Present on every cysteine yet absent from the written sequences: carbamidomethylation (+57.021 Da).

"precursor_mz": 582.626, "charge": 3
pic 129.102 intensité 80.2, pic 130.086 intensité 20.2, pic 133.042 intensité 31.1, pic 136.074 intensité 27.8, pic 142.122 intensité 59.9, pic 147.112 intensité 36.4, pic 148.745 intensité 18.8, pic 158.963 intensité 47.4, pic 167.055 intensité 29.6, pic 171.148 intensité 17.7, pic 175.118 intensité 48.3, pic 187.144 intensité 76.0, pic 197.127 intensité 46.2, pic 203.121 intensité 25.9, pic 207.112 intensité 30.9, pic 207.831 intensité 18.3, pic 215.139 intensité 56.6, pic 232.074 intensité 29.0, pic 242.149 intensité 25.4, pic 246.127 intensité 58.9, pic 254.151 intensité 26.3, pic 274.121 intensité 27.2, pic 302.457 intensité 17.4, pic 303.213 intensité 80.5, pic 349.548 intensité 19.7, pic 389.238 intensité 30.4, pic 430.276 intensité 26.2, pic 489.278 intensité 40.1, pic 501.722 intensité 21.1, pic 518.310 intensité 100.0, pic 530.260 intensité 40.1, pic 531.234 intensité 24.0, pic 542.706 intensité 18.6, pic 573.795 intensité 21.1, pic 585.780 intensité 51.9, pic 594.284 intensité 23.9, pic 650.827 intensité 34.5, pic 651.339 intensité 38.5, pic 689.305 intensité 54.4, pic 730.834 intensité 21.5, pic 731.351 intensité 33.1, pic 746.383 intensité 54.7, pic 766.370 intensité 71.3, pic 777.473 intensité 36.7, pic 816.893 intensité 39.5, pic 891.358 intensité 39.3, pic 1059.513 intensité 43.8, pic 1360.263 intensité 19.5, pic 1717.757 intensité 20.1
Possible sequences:
- LTACLQGQQGAEADKR (confidence 99%)
Elemental formula: C70H120N24O26S | Share of listed intensity explained: 43% | Backbone bonds with an ion: 10 of 15 | Protein match: Rho GTPase-activating protein 44 (ARHGAP44, Q17R89) | Position in protein: 50-65 | Species: Homo sapiens | Observed mass: 1744.856 Da | Order taken from the database: G7-Q9, G10-E12, A13-D14
Assigned peaks:
133.042	C(cam) immonium
175.118	y1
187.144	a2
197.127	b2-H2O
215.139	b2
303.213	y2
489.278	y4
530.260	y10^2
585.780	y11-NH3^2
594.284	y11^2
650.827	y12^2
651.339	y12^2 M+1
730.834	y13^2
746.383	y7
766.370	y14^2
816.893	y15^2
1059.513	y10

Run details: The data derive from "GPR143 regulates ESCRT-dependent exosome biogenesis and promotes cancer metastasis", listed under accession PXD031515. Source organism: Homo sapiens. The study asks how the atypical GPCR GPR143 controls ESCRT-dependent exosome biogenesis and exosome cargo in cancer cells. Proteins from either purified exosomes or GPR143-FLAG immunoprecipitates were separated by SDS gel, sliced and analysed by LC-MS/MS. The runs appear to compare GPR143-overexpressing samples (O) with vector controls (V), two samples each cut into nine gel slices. Tandem mass spectra were obtained on Q Exactive.